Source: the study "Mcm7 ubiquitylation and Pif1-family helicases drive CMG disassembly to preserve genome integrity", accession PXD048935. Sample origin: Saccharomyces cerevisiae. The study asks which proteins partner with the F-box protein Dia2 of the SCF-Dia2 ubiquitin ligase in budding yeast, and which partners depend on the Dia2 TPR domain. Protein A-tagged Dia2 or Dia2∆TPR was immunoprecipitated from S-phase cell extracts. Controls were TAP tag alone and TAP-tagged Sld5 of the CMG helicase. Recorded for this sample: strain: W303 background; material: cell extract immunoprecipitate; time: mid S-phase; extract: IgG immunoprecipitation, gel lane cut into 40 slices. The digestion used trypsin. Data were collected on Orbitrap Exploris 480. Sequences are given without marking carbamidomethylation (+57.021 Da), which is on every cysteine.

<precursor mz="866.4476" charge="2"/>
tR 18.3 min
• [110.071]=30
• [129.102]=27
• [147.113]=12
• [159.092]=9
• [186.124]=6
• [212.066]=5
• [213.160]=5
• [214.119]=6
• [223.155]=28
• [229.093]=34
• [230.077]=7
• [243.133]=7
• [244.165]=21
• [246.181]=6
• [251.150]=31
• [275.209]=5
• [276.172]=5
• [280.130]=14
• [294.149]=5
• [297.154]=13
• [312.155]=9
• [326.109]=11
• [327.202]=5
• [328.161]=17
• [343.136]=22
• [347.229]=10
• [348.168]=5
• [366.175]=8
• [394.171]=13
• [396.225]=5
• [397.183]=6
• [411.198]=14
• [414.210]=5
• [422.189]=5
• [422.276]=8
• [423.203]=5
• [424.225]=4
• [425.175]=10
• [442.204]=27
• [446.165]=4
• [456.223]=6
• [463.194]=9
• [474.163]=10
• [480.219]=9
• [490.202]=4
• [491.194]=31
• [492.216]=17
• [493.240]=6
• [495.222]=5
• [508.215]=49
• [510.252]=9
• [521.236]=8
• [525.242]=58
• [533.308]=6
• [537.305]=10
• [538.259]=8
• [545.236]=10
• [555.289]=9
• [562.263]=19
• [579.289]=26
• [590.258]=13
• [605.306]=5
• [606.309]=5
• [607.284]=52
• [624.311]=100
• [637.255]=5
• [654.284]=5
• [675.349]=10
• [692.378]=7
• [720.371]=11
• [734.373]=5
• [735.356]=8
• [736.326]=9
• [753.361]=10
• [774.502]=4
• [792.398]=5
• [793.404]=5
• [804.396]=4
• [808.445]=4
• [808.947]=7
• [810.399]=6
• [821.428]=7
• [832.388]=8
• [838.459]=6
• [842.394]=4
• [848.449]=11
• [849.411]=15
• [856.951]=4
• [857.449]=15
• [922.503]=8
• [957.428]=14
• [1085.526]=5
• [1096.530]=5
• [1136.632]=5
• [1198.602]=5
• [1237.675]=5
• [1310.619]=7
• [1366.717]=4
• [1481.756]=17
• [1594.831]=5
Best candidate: HLDETTITNAVDFKK 99%
Formula: C76H122N20O26; Precursor mass error: -1.9 ppm; Share of listed intensity explained: 22%; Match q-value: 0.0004; Protein: C-1-tetrahydrofolate synthase, mitochondrial (MIS1, P09440); Protein positions: 137-151; Organism: Saccharomyces cerevisiae; Precursor neutral mass: 1730.881 Da; Stretches of unproven order: T6-I7, N9-A10
Ions assigned:
251.150 b2
110.071 Imm-H
223.155 a2
129.102 y1-H2O
1481.756 y13
857.449 precursor-H2O 2+
147.113 y1
675.349 y12-NH3 2+
537.305 y4
922.503 y8
422.276 y3
366.175 b3
1310.619 b12
456.223 b8 2+
810.399 b7
348.168 b3-H2O
275.209 y2
495.222 b4
1136.632 y10
1237.675 y11
1096.530 b10
793.404 b14 2+
792.398 b7-H2O
1594.831 y14
1366.717 y12